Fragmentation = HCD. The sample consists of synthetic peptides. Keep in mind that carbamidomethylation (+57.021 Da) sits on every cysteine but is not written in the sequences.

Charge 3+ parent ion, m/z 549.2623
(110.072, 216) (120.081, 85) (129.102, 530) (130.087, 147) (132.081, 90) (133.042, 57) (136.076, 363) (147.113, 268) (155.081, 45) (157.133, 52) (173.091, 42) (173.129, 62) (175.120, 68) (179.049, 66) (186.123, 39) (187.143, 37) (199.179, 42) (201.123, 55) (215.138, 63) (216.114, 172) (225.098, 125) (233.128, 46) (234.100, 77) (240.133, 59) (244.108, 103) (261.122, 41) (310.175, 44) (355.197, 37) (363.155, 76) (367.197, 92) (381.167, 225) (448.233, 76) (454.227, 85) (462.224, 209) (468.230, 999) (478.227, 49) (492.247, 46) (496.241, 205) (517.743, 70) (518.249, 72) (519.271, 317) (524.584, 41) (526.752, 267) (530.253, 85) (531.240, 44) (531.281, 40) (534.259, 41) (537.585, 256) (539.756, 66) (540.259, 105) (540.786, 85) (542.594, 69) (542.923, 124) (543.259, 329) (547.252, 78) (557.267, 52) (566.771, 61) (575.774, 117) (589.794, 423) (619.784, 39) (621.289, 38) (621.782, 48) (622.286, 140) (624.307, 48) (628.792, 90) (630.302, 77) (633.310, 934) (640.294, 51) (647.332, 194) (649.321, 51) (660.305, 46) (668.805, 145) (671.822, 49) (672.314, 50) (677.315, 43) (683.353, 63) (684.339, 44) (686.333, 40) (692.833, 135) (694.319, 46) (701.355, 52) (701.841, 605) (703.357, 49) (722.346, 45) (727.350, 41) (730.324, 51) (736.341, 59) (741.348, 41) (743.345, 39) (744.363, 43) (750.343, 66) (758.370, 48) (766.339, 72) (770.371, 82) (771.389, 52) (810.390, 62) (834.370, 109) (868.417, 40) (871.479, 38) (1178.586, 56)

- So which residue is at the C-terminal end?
  Lysine, written K.

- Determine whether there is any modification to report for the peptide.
  No modification to report.

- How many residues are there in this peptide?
  A total of 15 residues.

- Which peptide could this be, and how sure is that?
  GWHSPGRGSLDEGYK
Est. probability: 0.99

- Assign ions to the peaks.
  y13 3+ at 468.230; y12 2+ at 633.310; y13 2+ at 701.841; y1-H2O at 129.102; y11 2+ at 589.794; imm. Y at 136.076; prec-H2O 3+ at 543.259; y1 at 147.113; b3 at 381.167; imm. H at 110.072; y4 at 496.241; a2 at 216.114; y1-NH3 at 130.087; b13 2+ at 668.805; y13-H2O 2+ at 692.833; internal HS at 225.098; b11 2+ at 575.774; b2 at 244.108; y3 at 367.197; y14 3+ at 530.253; b3-H2O at 363.155; b14 2+ at 750.343; internal SL-CO at 173.129; b11-H2O 2+ at 566.771; y11 at 1178.586; internal SL at 201.123; b12 2+ at 640.294; y4-H2O at 478.227; y12-H2O 2+ at 624.307; internal PG at 155.081; y2 at 310.175